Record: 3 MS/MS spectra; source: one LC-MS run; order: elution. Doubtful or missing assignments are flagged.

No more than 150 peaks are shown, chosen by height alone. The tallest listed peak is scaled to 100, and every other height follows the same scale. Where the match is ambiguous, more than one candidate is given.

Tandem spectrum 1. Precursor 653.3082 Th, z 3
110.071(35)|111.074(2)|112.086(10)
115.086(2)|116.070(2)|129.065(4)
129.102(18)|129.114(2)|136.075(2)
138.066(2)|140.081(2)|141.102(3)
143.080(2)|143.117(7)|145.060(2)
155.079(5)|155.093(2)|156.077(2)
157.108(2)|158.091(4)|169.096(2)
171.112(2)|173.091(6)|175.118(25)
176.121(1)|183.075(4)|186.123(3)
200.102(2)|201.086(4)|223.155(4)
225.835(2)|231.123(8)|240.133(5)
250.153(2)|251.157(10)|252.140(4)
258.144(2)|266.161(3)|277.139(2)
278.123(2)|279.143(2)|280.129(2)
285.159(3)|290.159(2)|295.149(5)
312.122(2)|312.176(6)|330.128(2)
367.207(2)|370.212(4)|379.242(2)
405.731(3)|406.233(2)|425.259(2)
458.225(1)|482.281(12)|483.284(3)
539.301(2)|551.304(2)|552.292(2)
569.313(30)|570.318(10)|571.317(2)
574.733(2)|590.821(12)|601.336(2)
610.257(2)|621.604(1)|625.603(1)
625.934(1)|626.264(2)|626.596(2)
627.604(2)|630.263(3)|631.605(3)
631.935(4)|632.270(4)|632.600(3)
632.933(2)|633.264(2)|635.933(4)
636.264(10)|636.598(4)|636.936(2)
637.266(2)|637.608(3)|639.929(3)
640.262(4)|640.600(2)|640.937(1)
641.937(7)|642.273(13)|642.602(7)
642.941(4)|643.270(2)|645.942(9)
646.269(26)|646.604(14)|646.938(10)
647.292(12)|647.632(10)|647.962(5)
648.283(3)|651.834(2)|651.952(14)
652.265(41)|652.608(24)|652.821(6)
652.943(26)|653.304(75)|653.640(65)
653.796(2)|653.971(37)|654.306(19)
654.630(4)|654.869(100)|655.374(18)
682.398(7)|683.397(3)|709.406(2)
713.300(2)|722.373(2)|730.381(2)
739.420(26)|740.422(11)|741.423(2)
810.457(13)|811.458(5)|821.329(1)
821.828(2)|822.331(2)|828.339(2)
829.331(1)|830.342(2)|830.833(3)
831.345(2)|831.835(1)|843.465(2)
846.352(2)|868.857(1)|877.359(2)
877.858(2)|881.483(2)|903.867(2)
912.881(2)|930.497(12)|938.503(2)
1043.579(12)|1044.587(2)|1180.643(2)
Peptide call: EAEK[+57.0215]SEDSSGAAGLSGLHR
Estimated confidence: 40%
Alternative assignments: EAEKSE[+57.0215]DSSGAAGLSGLHR [25%]; EAEKSED[+57.0215]SSGAAGLSGLHR [5%]
Localization is not certain.
Identified fragments for the leading candidate:
110.071 → H immonium
111.074 → H immonium isotope
112.086 → R-NH3 immonium
115.086 → int(AA-CO)
129.065 → int(GA)
129.114 → R immonium
143.080 → int(AA)
143.117 → int(GL-CO)
145.060 → int(SG)
157.108 → y1-H2O
158.091 → y1-NH3
171.112 → int(GL)
173.091 → a2
175.118 → y1
176.121 → y1 isotope
183.075 → b2-H2O
200.102 → int(GAA)
201.086 → b2
240.133 → int(GLS-H2O)
258.144 → int(GLS)
285.159 → y5^2+
295.149 → y2-NH3
312.122 → b3-H2O
312.176 → y2
330.128 → b3
370.212 → y7^2+
405.731 → y8^2+
406.233 → y8^2+ isotope
425.259 → y3
482.281 → y4
483.284 → y4 isotope
551.304 → y5-H2O
552.292 → y5-NH3
569.313 → y5
570.318 → y5 isotope
571.317 → y5 2nd isotope
574.733 → b11^2+
610.257 → b12^2+
682.398 → y6
683.397 → y6 isotope
713.300 → b6-H2O
739.420 → y7
740.422 → y7 isotope
741.423 → y7 2nd isotope
810.457 → y8
811.458 → y8 isotope
828.339 → b7-H2O
846.352 → b7
881.483 → y9
938.503 → y10

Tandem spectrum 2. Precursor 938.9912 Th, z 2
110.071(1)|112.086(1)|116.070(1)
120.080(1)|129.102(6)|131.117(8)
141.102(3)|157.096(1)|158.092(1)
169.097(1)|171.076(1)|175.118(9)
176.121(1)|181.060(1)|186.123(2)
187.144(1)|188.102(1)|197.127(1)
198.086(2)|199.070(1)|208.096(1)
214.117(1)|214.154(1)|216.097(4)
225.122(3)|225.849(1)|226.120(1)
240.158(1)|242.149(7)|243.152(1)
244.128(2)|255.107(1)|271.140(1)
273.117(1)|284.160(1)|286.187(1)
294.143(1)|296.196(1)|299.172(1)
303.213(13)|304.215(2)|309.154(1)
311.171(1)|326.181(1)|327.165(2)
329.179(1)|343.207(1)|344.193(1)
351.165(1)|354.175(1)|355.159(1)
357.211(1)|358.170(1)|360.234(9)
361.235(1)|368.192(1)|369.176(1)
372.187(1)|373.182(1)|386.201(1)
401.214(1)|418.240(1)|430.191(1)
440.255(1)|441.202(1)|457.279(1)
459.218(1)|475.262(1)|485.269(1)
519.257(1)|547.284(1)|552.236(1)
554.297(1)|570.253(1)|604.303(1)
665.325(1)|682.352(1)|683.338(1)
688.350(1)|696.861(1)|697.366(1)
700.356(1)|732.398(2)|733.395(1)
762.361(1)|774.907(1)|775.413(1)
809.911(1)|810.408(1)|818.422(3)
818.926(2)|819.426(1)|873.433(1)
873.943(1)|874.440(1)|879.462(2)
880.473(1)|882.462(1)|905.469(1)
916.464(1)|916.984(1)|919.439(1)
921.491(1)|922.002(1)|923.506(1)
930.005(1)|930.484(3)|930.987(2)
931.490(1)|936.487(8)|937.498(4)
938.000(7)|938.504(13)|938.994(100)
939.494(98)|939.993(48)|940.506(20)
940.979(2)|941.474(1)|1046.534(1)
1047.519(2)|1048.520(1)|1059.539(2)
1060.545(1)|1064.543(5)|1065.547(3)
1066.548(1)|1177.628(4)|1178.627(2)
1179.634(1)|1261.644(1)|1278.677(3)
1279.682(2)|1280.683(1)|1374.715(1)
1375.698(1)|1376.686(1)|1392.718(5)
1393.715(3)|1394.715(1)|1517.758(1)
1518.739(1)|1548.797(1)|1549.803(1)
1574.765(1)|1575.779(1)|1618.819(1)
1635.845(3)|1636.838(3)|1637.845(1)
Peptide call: LQSGVNTLQGFKEDK[+57.0215]R
Estimated confidence: 30%
Alternative assignments: LQSGVNTLQGFK[+57.0215]EDKR [25%]; LQSGVNTLQGFKE[+57.0215]DKR [15%]
Localization is not certain.
Identified fragments for the leading candidate:
112.086 → R-NH3 immonium
120.080 → F immonium
129.102 → int(GV-CO)
157.096 → int(GV)
158.092 → y1-NH3
175.118 → y1
176.121 → y1 isotope
186.123 → int(VN-CO)
188.102 → int(QS-CO)
198.086 → int(QS-H2O)
214.117 → int(VN)
214.154 → a2
216.097 → int(QS)
225.122 → b2-NH3
226.120 → int(SGV-H2O)
242.149 → b2
243.152 → b2 isotope
244.128 → int(SGV)
255.107 → int(QSG-H2O)
271.140 → int(GVN)
273.117 → int(QSG)
299.172 → int(LQG)
311.171 → b3-H2O
329.179 → b3
343.207 → y2-NH3
358.170 → int(SGVN)
360.234 → y2
361.235 → y2 isotope
368.192 → b4-H2O
369.176 → b4-NH3
372.187 → int(QSGV)
386.201 → b4
430.191 → int(EDK[+57.0215])
457.279 → a5
475.262 → y3
485.269 → b5
604.303 → y4
682.352 → b7-H2O
683.338 → b7-NH3
688.350 → y11-NH3^2+
696.861 → y11^2+
697.366 → y11^2+ isotope
700.356 → b7
732.398 → y5
733.395 → y5 isotope
774.907 → y13^2+
775.413 → y13^2+ isotope
809.911 → y14-NH3^2+
810.408 → y14-NH3^2+ isotope
818.422 → y14^2+
818.926 → y14^2+ isotope
819.426 → y14^2+ 2nd isotope
873.943 → y15-NH3^2+
874.440 → y15-NH3^2+ isotope
879.462 → y6
880.473 → y6 isotope
930.484 → precursor-NH3^2+
930.987 → precursor-NH3^2+ isotope
931.490 → precursor-NH3^2+ 2nd isotope
936.487 → y7
937.498 → y7 isotope
938.994 → precursor^2+
939.494 → precursor^2+ isotope
939.993 → precursor^2+ 2nd isotope
1046.534 → y8-H2O
1047.519 → y8-NH3
1048.520 → y8-NH3 isotope
1064.543 → y8
1065.547 → y8 isotope
1066.548 → y8 2nd isotope
1177.628 → y9
1178.627 → y9 isotope
1179.634 → y9 2nd isotope
1261.644 → y10-NH3
1278.677 → y10
1279.682 → y10 isotope
1280.683 → y10 2nd isotope
1374.715 → y11-H2O
1375.698 → y11-NH3
1392.718 → y11
1393.715 → y11 isotope
1394.715 → y11 2nd isotope
1517.758 → b14
1548.797 → y13
1549.803 → y13 isotope
1618.819 → y14-NH3
1635.845 → y14
1636.838 → y14 isotope
1637.845 → y14 2nd isotope

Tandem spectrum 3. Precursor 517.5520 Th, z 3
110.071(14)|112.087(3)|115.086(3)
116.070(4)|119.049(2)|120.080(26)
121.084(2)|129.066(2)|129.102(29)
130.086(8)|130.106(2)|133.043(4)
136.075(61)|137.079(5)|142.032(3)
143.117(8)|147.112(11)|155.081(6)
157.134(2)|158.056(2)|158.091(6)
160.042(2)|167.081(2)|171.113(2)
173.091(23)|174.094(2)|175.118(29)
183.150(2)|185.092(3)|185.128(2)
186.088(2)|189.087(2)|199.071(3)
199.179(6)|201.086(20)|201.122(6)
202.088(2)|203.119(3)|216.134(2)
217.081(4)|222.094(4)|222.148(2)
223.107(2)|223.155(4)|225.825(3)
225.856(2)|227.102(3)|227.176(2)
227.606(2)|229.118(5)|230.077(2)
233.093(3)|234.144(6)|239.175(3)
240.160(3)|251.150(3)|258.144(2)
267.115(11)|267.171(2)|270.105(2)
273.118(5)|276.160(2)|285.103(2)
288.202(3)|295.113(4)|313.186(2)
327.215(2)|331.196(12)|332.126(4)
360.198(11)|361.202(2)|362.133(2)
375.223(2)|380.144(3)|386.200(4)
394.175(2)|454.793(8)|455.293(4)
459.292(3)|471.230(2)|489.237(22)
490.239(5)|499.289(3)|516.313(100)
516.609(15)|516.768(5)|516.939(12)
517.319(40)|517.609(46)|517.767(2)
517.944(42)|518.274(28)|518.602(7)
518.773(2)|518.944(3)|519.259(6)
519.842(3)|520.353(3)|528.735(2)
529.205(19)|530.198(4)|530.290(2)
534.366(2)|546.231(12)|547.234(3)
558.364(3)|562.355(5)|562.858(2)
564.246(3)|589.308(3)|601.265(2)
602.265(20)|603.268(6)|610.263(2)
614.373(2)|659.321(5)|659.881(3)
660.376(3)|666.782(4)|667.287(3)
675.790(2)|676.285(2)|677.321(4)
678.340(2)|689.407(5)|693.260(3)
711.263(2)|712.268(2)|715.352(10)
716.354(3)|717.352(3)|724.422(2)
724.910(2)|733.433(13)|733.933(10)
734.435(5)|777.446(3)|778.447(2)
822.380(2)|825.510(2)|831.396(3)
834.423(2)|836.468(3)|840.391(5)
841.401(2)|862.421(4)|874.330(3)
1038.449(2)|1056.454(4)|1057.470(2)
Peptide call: AEMYSEYLST[-18.0106]C[+57.0215]SK
Estimated confidence: 45%
Alternative assignments: AEMYSEYLS[-18.0106]TC[+57.0215]SK [40%]
Localization is not certain.
From protein: AT-rich interactive domain-containing protein 2 (ARID2, Q68CP9) | Location: 543-555
Identified fragments for the leading candidate:
129.102 → y1-H2O
130.086 → y1-NH3
130.106 → y1-H2O isotope
133.043 → C(cam) immonium
136.075 → Y immonium
137.079 → Y immonium isotope
147.112 → y1
173.091 → a2
174.094 → a2 isotope
201.086 → b2
202.088 → b2 isotope
216.134 → y2-H2O
234.144 → y2
332.126 → b3
362.133 → int(YSE-H2O)
380.144 → int(YSE)
394.175 → y3
528.735 → y9^2+
546.231 → y5-H2O
547.234 → y5-H2O isotope
564.246 → y5
601.265 → y10-H2O^2+
610.263 → y10^2+
659.321 → y6-H2O
666.782 → y11-H2O^2+
667.287 → y11-H2O^2+ isotope
675.790 → y11^2+
676.285 → y11^2+ isotope
677.321 → y6
693.260 → b6-H2O
711.263 → b6
712.268 → b6 isotope
822.380 → y7-H2O
840.391 → y7
841.401 → y7 isotope
874.330 → b7
1038.449 → y9-H2O
1056.454 → y9

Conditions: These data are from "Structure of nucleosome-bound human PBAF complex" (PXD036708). The sample comes from Homo sapiens. Conditions of this sample: strain: Expi293F; material: purified recombinant PBAF complex bound to acetylated nucleosome; treatment: DSS cross-linking with ADP-BeF3. Digestion was done with trypsin. Mass spectrometer: Q Exactive. Fragmentation method: HCD.